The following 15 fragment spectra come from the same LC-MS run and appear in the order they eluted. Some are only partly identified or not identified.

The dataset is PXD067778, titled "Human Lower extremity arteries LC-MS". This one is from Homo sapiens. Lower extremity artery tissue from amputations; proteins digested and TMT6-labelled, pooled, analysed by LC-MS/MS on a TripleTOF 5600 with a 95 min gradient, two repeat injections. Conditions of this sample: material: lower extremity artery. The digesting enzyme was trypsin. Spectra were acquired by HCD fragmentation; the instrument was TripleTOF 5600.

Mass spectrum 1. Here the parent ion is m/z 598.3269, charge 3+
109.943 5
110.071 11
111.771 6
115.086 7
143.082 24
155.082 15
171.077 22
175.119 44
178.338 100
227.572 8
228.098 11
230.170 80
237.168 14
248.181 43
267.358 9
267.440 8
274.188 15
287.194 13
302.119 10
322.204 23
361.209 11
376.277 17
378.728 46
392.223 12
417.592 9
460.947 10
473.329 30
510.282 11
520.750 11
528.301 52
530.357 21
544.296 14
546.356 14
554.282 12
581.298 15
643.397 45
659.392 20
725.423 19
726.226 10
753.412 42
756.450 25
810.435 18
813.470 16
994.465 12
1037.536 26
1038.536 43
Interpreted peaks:
376.277,y1 +K[+229.1629]
473.329,y2 +P
237.168,y2²⁺
530.357,y3 +G
643.397,y4 +P[+15.9949]
322.204,y4²⁺
756.450,y5 +P[+15.9949]
378.728,y5²⁺
813.470,y6 +G
287.194,b1 +[+229.1629]-G
528.301,b4 +PSG
753.412,b6 +PQ
810.435,b7 +G
1037.536,b10 +P[+15.9949]GG
725.423,a6
228.098,internal-GP[+15.9949]G
230.170,cleaved tag
Putative peptide: [+229.1629]-GPSGPQGP[+15.9949]GGP[+15.9949]P[+15.9949]GPK[+229.1629] (0.75)

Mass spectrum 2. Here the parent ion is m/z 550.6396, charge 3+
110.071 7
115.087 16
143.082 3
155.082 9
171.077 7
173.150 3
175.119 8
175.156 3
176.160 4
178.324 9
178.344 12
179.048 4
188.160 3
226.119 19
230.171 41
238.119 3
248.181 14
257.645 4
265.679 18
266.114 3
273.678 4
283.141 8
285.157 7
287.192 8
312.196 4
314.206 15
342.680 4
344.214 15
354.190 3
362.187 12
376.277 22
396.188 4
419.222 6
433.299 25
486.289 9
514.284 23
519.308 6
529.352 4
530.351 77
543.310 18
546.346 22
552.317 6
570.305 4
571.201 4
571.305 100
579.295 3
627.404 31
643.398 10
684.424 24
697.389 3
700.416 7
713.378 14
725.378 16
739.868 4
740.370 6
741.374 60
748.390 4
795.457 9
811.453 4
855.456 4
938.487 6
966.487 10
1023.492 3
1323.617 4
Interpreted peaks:
376.277,y1 +K[+229.1629]
433.299,y2 +G
530.351,y3 +P
265.679,y3²⁺
627.404,y4 +P
314.206,y4²⁺
684.424,y5 +G
287.192,b1 +[+229.1629]-G
344.214,b2 +G
514.284,b4 +P[+15.9949]G
571.305,b5 +G
741.374,b7 +P[+15.9949]G
966.487,b9 +PQ
795.457,y6-NH3
486.289,a4
543.310,a5
713.378,a7
938.487,a9
143.082,internal-GP[+15.9949]-CO
155.082,internal-GP
171.077,internal-GP[+15.9949]
226.119,internal-PQ
283.141,internal-GPQ
396.188,internal-P[+15.9949]GPQ
230.171,cleaved tag
Putative peptide: [+229.1629]-GGP[+15.9949]GGP[+15.9949]GPQGPPGK[+229.1629] (0.75)

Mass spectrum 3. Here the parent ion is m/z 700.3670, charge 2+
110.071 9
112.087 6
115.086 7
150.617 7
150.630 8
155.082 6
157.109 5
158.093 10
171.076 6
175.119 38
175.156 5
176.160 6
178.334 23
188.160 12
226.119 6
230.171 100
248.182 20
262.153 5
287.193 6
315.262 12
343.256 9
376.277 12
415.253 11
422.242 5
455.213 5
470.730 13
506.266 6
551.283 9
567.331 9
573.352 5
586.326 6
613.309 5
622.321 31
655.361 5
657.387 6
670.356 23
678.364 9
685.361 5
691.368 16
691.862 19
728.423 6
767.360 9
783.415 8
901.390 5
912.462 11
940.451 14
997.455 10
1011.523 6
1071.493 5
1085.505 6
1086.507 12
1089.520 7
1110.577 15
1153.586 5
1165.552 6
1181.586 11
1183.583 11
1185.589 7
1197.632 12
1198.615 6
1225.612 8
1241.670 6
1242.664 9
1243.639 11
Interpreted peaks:
175.119,y1 +R
262.153,y2 +S
343.256,b1 +[+229.1629]-I
940.451,b6
1225.612,b9 +VVS
157.109,y1-H2O
158.093,y1-NH3
315.262,a1
567.331,a3
691.368,precursor-H2O²⁺
691.862,precursor-NH3²⁺
112.087,imm(R-NH3)
230.171,cleaved tag
Putative peptide: [+229.1629]-ITESEEVVSR and a sodium ion in place of a proton (+21.982 Da), position not fixed by the fragments (0.40)

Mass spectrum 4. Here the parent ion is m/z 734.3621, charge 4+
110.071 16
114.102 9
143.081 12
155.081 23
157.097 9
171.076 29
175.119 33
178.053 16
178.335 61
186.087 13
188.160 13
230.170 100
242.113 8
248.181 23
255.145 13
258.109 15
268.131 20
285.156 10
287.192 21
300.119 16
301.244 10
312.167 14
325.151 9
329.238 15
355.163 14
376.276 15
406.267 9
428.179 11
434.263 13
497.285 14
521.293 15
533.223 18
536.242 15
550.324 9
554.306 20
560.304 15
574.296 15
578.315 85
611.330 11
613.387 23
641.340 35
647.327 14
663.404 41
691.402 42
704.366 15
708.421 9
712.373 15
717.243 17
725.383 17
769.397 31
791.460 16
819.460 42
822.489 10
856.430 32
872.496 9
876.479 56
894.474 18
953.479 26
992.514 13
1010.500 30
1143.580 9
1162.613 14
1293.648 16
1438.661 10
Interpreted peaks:
175.119,y1 +R
497.285,y5
554.306,y6 +G
641.340,y7 +S
712.373,y8 +A
769.397,y9 +G
856.430,y10 +S
953.479,y11 +P
1010.500,y12 +G
287.192,b1 +[+229.1629]-G
434.263,b2 +F
521.293,b3 +S
578.315,b4 +G
691.402,b5 +L
819.460,b6 +Q
876.479,b7 +G
255.145,y2-NH3
312.167,y3-NH3
560.304,b4-H2O
406.267,a2
550.324,a4
663.404,a5
791.460,a6
143.081,internal-P[+15.9949]G-CO
155.081,internal-GP
171.076,internal-P[+15.9949]G
186.087,internal-QG
242.113,internal-GPS
258.109,internal-EQ
268.131,internal-GPP[+15.9949]
300.119,internal-P[+15.9949]GE
325.151,internal-GPP[+15.9949]G
355.163,internal-PP[+15.9949]GS
428.179,internal-P[+15.9949]GEQ
230.170,cleaved tag
Putative peptide: [+229.1629]-GFSGLQGPP[+15.9949]GPP[+15.9949]GSP[+15.9949]GEQGPSGASGPAGPR (0.50)

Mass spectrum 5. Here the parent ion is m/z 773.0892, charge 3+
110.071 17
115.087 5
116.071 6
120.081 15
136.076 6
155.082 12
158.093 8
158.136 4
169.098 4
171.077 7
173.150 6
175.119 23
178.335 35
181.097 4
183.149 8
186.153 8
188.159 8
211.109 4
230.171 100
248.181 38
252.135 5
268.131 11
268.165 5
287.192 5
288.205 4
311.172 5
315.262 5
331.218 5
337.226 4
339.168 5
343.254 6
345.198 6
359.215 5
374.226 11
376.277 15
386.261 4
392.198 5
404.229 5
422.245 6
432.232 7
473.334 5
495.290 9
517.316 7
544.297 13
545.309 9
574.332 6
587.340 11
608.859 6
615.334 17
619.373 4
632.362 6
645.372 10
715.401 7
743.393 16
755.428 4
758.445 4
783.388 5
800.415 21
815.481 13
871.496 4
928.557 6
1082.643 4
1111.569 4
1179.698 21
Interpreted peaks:
175.119,y1 +R
404.229,y4 +TGA
517.316,y5 +I
574.332,y6 +G
645.372,y7 +A
758.445,y8 +I
815.481,y9 +G
928.557,y10 +L
1082.643,y12 +GP
1179.698,y13 +P
287.192,b1 +[+229.1629]-G
374.226,b2 +S
544.297,b4 +P[+15.9949]G
615.334,b5 +A
743.393,b6 +Q
800.415,b7 +G
158.093,y1-NH3
783.388,b7-NH3
587.340,a5
715.401,a6
252.135,internal-PGP
268.131,internal-GPP[+15.9949]
268.165,internal-GPL
339.168,internal-PP[+15.9949]GA
422.245,internal-PGPLG
230.171,cleaved tag
Putative peptide: [+229.1629]-GSP[+15.9949]GAQGPP[+15.9949]GAPGPLGIAGITGAR (0.65)

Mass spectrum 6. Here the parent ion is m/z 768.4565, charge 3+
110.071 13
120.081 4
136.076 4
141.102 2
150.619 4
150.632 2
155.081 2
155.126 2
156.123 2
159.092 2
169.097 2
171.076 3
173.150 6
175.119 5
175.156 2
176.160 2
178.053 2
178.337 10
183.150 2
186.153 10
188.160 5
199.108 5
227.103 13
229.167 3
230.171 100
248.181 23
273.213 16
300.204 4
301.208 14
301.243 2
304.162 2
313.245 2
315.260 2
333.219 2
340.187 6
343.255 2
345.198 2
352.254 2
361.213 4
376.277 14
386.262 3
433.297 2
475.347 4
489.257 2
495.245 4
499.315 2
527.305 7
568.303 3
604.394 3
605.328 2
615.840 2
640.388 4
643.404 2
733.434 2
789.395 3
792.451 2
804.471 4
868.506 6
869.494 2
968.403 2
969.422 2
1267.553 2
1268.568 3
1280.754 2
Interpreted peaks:
376.277,y1 +K[+229.1629]
475.347,y2 +V
604.394,y3 +E
733.434,y4 +E
804.471,y5 +A
301.208,b1 +[+229.1629]-A
527.305,b3 +PE
640.388,b4 +I
868.506,b6 +ID
273.213,a1
499.315,a3
340.187,internal-PEI
568.303,internal-PEIID
230.171,cleaved tag
Putative peptide: [+229.1629]-APEIIDVSSK[+229.1629]AEEVK[+229.1629] picked at isotope +1 (0.99)
Modified residues: a TMT 6/10/11-plex tag on the N-terminus, a TMT 6/10/11-plex tag on K10 and a TMT 6/10/11-plex tag on K15
Chemical formula: C94[13C]12H179N20[15N]3O32
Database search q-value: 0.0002

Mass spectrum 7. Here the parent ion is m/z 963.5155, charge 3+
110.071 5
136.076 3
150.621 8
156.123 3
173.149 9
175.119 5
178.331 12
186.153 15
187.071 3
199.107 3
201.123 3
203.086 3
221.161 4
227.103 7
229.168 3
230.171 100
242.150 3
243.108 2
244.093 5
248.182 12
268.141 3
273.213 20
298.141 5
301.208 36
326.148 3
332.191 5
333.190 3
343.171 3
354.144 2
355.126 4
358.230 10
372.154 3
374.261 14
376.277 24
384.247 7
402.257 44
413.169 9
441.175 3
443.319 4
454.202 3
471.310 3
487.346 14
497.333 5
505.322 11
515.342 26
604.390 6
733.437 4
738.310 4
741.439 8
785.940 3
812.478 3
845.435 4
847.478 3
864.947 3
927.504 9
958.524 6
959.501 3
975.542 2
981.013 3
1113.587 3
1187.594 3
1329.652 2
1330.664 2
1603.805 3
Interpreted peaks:
376.277,y1 +K[+229.1629]
505.322,y2 +E
604.390,y3 +V
733.437,y4 +E
847.478,y5 +N
975.542,y6 +Q
301.208,b1 +[+229.1629]-A
402.257,b2 +T
515.342,b3 +L
741.439,b5 +PE
812.478,b6 +A
927.504,b7 +D
864.947,b14²⁺
384.247,b2-H2O
497.333,b3-H2O
273.213,a1
374.261,a2
487.346,a3
187.071,internal-AD
199.107,internal-PE-CO
201.123,internal-SI
203.086,internal-MA
227.103,internal-PE
242.150,internal-IQ
244.093,internal-NE
298.141,internal-PEA
354.144,internal-QNE-H2O
372.154,internal-QNE
413.169,internal-PEAD
230.171,cleaved tag
Putative peptide: [+229.1629]-ATLPEADGERQSIMAIQNEVEK[+229.1629] picked at isotope +1 (0.99)
Modified residues: a TMT 6/10/11-plex tag on the N-terminus and a TMT 6/10/11-plex tag on K22
Chemical formula: C117[13C]8H209N31[15N]2O42S
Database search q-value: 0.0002

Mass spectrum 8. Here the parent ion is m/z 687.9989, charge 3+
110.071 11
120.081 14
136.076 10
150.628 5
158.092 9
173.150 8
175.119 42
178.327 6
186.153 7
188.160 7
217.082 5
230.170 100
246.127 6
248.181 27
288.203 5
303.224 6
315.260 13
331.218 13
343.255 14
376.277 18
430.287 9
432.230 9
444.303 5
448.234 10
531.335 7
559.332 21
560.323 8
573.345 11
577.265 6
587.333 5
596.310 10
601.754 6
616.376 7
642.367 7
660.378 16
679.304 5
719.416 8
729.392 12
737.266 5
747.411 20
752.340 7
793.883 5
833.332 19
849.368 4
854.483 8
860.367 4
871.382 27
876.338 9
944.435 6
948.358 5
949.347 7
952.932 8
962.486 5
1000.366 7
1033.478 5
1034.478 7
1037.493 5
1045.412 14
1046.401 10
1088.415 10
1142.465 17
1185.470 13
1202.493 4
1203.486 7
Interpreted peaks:
175.119,y1 +R
288.203,y2 +L
448.234,y3 +C[+57.0215]
871.382,y6 +MYE
1202.493,y9 +PPD[+21.9819]
601.754,y9²⁺
752.340,y12²⁺ +TSL
860.367,y14²⁺ +SE
343.255,b1 +[+229.1629]-I
430.287,b2 +S
559.332,b3 +E
660.378,b4 +T
747.411,b5 +S
158.092,y1-NH3
1088.415,y8-NH3
1185.470,y9-NH3
642.367,b4-H2O
729.392,b5-H2O
315.260,a1
531.335,a3
719.416,a5
136.076,imm(Y)
230.170,cleaved tag
Putative peptide: [+229.1629]-ISETSLPPDMYEC[+57.0215]LR and a sodium ion in place of a proton (+21.982 Da), position not fixed by the fragments (0.90)

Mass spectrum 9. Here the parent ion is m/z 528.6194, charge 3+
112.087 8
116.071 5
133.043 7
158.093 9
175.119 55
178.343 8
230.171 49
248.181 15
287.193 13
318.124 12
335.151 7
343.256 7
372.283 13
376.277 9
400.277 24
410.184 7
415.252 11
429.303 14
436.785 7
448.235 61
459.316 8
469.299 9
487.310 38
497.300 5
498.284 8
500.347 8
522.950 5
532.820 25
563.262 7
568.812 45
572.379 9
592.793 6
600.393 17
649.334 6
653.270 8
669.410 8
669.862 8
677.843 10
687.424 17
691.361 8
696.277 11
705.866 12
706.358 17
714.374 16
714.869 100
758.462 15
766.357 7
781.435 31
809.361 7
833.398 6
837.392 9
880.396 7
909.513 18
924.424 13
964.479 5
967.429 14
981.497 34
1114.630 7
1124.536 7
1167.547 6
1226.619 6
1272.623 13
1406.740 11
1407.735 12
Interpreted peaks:
175.119,y1 +R
335.151,y2 +C[+57.0215]
448.235,y3 +L
592.793,y10²⁺
649.334,y11²⁺ +L
287.193,b1 +[+229.1629]-G
400.277,b2 +L
487.310,b3 +S
600.393,b4 +L
687.424,b5 +S
758.462,b6 +A
158.093,y1-NH3
318.124,y2-NH3
696.277,y5-NH3
809.361,y6-NH3
880.396,y7-NH3
967.429,y8-NH3
1167.547,y10-NH3
469.299,b3-H2O
669.410,b5-H2O
372.283,a2
459.316,a3
112.087,imm(R-NH3)
133.043,imm(C(cam))
230.171,cleaved tag
Putative peptide: [+229.1629]-GLSLSALQDLC[+57.0215]R with a sodium ion in place of a proton (+21.982 Da) (unlocalised) (0.90)

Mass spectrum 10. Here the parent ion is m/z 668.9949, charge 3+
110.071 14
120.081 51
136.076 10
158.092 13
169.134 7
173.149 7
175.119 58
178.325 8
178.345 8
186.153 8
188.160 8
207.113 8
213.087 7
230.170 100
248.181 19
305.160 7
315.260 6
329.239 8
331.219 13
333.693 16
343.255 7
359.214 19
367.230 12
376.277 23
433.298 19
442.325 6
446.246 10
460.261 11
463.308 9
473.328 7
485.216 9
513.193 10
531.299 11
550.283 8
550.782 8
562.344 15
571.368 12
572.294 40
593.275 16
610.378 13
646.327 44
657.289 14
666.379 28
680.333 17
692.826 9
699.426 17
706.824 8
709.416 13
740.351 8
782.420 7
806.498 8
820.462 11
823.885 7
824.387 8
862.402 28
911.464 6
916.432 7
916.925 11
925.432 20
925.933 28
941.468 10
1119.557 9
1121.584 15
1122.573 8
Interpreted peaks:
175.119,y1 +R
820.462,y7
572.294,y10²⁺ +TAE[+21.9819]
680.333,y12²⁺ +TD
823.885,y15²⁺ +TAD
359.214,b1 +[+229.1629]-E
460.261,b2 +T
531.299,b3 +A
646.327,b4 +D
862.402,b6 +TD
158.092,y1-NH3
305.160,y2-NH3
331.219,a1
120.081,imm(F)
230.170,cleaved tag
824.387,y15²⁺ 13C
Putative peptide: [+229.1629]-ETADTDTAEQVIASFR, carrying a sodium ion in place of a proton (+21.982 Da) at an undetermined site (0.40)

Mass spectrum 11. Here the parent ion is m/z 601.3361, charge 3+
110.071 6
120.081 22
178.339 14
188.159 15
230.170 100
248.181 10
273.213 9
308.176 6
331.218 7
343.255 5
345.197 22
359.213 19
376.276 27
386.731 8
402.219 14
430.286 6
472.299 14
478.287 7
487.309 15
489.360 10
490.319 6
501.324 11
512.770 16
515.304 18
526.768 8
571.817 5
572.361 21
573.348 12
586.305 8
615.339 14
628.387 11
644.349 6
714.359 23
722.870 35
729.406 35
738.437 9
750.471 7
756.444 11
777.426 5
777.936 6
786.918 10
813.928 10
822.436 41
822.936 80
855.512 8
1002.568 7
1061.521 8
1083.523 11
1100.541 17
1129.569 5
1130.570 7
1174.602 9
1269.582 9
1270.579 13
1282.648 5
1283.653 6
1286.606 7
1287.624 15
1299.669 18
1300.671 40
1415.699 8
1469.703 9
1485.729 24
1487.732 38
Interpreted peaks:
376.276,y1 +K[+229.1629]
490.319,y2 +N
750.471,y4 +FI
1061.521,y6 +C[+57.0215]E[+21.9819]
1174.602,y7 +L
644.349,y8²⁺ +I
729.406,y10²⁺ +GI
345.197,b1 +[+229.1629]-D
402.219,b2 +G
515.304,b3 +I
628.387,b4 +I
487.309,a3
120.081,imm(F)
230.170,cleaved tag
Putative peptide: [+229.1629]-DGIILC[+57.0215]EFINK[+229.1629], carrying a sodium ion in place of a proton (+21.982 Da) at an undetermined site (0.90)

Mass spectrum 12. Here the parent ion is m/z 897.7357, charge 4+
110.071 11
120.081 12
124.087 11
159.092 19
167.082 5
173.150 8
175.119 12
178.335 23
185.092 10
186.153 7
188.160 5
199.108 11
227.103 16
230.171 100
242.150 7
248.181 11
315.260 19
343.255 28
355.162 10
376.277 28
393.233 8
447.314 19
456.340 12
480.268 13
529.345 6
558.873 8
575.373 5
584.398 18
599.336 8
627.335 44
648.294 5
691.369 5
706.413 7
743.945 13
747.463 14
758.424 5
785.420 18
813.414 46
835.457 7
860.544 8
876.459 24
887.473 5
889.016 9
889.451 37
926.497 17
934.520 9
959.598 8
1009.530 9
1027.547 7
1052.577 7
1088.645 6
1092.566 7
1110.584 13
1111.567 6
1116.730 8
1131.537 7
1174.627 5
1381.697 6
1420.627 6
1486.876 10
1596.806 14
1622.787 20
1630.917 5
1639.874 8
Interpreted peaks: none
Putative peptide: unknown

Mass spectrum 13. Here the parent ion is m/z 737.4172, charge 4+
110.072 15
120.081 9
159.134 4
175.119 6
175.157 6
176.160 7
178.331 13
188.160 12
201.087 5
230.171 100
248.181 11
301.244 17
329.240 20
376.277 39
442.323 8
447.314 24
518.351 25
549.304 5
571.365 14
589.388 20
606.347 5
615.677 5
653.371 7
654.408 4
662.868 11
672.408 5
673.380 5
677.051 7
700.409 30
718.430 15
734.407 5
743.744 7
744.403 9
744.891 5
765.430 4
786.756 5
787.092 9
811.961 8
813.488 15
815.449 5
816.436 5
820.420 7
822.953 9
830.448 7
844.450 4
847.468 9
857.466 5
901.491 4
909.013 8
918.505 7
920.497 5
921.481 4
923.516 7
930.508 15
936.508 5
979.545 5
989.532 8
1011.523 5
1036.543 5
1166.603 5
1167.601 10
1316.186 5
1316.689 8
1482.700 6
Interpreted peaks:
376.277,y1 +K[+229.1629]
447.314,y2 +A
518.351,y3 +A
589.388,y4 +A
718.430,y5 +E
847.468,y6 +E
918.505,y7 +A
820.420,y14²⁺
329.240,b1 +[+229.1629]-V
442.323,b2 +L
571.365,b3 +E
700.409,b4 +E
813.488,b5 +L
654.408,b7²⁺ +HK[+229.1629]
765.430,b9²⁺ +AE[+21.9819]
822.953,b10²⁺ +D
615.677,b12³⁺ +SL
979.545,b13²⁺ +L
653.371,b13³⁺
677.051,b14³⁺ +A
743.744,b16³⁺ +AE
786.756,b17³⁺ +E
830.448,y6-NH3
901.491,y7-NH3
857.466,b11-H2O²⁺
301.244,a1
672.408,a4
201.087,internal-AE
110.072,imm(H)
230.171,cleaved tag
787.092,b17³⁺ 13C
Putative peptide: [+229.1629]-VLEELHK[+229.1629]AEDSLLAAEEAAAK[+229.1629], carrying a sodium ion in place of a proton (+21.982 Da) at an undetermined site (0.90)

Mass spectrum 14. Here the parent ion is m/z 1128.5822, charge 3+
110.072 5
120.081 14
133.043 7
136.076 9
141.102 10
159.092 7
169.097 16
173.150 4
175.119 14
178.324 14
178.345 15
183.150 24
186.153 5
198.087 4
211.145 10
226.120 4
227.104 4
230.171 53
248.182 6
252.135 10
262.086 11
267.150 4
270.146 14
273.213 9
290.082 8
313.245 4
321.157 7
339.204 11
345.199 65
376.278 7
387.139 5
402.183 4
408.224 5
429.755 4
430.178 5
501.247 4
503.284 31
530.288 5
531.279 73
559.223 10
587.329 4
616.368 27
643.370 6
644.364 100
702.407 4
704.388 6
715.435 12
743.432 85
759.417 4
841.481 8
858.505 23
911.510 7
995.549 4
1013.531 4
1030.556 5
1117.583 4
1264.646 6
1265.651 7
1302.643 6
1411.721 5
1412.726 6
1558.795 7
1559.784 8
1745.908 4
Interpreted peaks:
175.119,y1 +R
501.247,y3 +YY
858.505,y4 +K[+229.1629]
429.755,y4²⁺
1030.556,y6 +GD
1117.583,y7 +S
1264.646,y8 +F
1411.721,y9 +F
1558.795,y10 +F
345.199,b1 +[+229.1629]-D
531.279,b2 +W
644.364,b3 +L
743.432,b4 +V
911.510,b6 +PA
321.157,y2-NH3
841.481,y4-NH3
1013.531,y6-NH3
503.284,a2
616.368,a3
715.435,a4
141.102,internal-PA-CO
169.097,internal-PA
183.150,internal-PI-CO
211.145,internal-PI
227.104,internal-EP
252.135,internal-PAT-H2O
262.086,internal-TC[+57.0215]
270.146,internal-PAT
290.082,internal-C[+57.0215]E
339.204,internal-PIQ
430.178,internal-PATC[+57.0215]
559.223,internal-PATC[+57.0215]E
120.081,imm(F)
133.043,imm(C(cam))
136.076,imm(Y)
159.092,imm(W)
230.171,cleaved tag
1265.651,y8 13C
1412.726,y9 13C
Putative peptide: [+229.1629]-DWLVPATC[+57.0215]EPIQSVFFFSGDK[+229.1629]YYR (0.99)
Modified residues: a TMT 6/10/11-plex tag on the N-terminus, carbamidomethylation on C8 and a TMT 6/10/11-plex tag on K21
Chemical formula: C154[13C]8H233N33[15N]2O42S
Precursor mass error: +4.3 ppm
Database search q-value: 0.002

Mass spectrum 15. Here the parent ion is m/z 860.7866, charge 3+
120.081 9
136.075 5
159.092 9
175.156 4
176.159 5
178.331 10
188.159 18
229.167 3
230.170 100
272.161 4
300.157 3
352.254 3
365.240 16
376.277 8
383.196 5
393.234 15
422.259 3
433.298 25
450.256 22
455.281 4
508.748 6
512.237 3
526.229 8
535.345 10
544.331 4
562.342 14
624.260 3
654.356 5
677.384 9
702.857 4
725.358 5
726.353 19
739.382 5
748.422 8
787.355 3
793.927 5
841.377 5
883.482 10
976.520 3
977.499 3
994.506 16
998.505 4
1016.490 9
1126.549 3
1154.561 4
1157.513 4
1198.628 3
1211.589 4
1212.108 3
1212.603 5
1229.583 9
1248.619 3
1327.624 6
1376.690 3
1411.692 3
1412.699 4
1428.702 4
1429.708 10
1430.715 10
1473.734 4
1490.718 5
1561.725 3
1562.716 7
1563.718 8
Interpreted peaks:
376.277,y1 +K[+229.1629]
433.298,y2 +G
562.342,y3 +E
748.422,y4 +W
1198.628,y8
793.927,y11²⁺ +IFQ
393.234,b1 +[+229.1629]-Y
450.256,b2 +G
677.384,b4 +IN
994.506,b7 +TTD
544.331,y3-H2O
365.240,a1
422.259,a2
535.345,a3
120.081,imm(F)
136.075,imm(Y)
159.092,imm(W)
230.170,cleaved tag
Putative peptide: [+229.1629]-YGINTTDIFQTVDLWEGK[+229.1629] with a sodium ion in place of a proton (+21.982 Da); the site is not settled (0.90)